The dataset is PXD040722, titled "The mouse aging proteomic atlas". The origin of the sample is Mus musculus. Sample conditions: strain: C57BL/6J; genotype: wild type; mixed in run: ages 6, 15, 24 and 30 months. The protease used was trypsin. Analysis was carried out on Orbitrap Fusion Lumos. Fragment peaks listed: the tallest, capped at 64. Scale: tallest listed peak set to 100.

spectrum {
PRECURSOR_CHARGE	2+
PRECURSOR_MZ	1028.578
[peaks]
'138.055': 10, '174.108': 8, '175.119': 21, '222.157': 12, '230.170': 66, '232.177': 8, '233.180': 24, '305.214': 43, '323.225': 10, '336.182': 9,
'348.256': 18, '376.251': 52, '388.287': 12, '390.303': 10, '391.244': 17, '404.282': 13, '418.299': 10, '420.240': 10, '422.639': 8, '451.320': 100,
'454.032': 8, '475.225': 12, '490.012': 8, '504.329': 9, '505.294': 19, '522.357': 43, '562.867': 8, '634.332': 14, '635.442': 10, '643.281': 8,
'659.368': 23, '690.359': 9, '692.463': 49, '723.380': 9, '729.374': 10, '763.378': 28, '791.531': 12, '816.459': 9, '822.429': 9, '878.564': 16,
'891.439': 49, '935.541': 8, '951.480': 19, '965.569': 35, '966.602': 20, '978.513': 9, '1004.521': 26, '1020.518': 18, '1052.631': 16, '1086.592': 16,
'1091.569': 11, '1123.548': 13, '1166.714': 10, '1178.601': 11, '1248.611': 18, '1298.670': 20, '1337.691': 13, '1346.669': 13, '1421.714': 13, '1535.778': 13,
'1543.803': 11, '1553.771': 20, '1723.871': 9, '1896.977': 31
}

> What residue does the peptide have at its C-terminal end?
Lysine, written K.

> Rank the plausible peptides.
[+304.2071]-AEEEQLSSSVGLAK[+304.2071], probability 99%

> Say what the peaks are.
whole tag 305.214, a1 348.256, b1 376.251, y1 451.320, b2 505.294, y2 522.357, b3 634.332, y3 635.442, y4 692.463, b4 763.378, y5 791.531, y6 878.564, b5 891.439, b6 1004.521, y8 1052.631, b10-H2O 1346.669, b11 1421.714

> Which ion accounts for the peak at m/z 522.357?
m/z 522.357 is identified as y2, representing the last 2 residues (AK), charge 1+.

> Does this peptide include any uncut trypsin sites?
Count: 0.

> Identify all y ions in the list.
y1, y2, y3, y4, y5, y6 and y8.